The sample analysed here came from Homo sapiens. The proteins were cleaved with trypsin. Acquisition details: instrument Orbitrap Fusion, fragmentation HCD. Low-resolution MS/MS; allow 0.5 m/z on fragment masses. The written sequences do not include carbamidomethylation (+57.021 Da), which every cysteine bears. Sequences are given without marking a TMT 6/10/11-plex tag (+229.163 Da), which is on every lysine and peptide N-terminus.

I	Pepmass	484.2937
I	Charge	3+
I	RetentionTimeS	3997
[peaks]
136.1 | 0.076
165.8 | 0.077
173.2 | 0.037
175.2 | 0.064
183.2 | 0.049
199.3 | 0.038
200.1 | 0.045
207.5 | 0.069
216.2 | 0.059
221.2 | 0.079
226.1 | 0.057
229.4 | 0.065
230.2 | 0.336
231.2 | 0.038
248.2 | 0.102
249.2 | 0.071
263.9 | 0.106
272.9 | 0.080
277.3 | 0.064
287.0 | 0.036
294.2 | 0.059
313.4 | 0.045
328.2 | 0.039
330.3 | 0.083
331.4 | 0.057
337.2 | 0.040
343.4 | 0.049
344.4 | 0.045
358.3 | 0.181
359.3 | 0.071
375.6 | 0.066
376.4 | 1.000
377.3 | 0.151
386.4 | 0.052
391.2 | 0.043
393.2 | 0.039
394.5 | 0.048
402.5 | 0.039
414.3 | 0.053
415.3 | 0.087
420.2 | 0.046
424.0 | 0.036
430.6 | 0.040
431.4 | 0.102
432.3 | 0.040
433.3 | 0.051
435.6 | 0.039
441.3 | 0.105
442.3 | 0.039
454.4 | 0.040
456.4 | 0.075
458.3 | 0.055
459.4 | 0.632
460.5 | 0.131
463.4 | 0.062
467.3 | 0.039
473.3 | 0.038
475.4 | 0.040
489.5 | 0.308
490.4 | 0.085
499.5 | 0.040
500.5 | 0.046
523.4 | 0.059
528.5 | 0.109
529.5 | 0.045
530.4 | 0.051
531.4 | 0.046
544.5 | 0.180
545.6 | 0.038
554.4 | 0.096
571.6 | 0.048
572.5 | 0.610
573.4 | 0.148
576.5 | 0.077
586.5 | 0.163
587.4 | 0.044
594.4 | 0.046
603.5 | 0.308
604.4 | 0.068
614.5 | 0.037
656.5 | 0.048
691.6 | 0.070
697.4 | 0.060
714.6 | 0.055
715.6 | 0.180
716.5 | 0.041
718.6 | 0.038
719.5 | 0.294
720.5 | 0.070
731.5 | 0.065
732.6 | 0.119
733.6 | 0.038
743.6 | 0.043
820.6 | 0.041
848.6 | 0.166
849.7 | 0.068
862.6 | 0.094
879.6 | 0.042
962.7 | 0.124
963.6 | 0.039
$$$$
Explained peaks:
mz,ion
376.4,y_1
489.5,y_2
603.5,y_3
732.6,y_4
879.6,y_5
459.4,b_2
230.2,b_2^2+
572.5,b_3
719.5,b_4
848.6,b_5
962.7,b_6
586.5,y_3-NH3
862.6,y_5-NH3
441.3,b_2-H2O
554.4,b_3-H2O
330.3,a_1
431.4,a_2
544.5,a_3
377.3,y_1 M+1
460.5,b_2 M+1
490.4,y_2 M+1
573.4,b_3 M+1
587.4,y_3-NH3 M+1
604.4,y_3 M+1
720.5,b_4 M+1
733.6,y_4 M+1
849.7,b_5 M+1
963.6,b_6 M+1
Plausible peptides:
1. QTIFENLK: 99%
Mods: only the fixed ones
Monoisotopic mass: 1449.8597 Da
Explained intensity: 57%
Taxon: Homo sapiens
Stretches of unproven order: Q1-T2